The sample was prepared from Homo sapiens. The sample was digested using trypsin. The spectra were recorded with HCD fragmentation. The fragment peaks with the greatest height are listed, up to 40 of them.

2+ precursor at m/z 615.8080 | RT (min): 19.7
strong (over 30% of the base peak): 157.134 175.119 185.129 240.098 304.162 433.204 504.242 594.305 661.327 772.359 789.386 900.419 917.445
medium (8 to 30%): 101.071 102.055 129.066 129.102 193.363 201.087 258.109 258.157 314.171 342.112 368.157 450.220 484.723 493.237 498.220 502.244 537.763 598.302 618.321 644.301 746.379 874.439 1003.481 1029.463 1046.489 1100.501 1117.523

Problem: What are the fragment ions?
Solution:
101.07 Q immonium
102.06 E immonium
157.13 a2+
175.12 y1+
185.13 b2+
201.09 AE internal
240.10 EQ-H2O internal
258.11 EQ internal
304.16 y2+
314.17 b3+
433.20 y3+
450.22 y7-H2O++
504.24 y4+
644.30 y5-NH3+
661.33 y5+
772.36 y6-NH3+
789.39 y6+
900.42 y7-NH3+
917.45 y7+
1029.46 y8-NH3+
1046.49 y8+
1100.50 y9-NH3+
1117.52 y9+

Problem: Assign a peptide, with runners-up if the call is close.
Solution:
#1 LAEQQR(+0.98)AEER [98%]

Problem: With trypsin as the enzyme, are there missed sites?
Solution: It has none.

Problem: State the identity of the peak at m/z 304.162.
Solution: At m/z 304.162: y2+, corresponding to the last 2 residues (ER), charge 1+.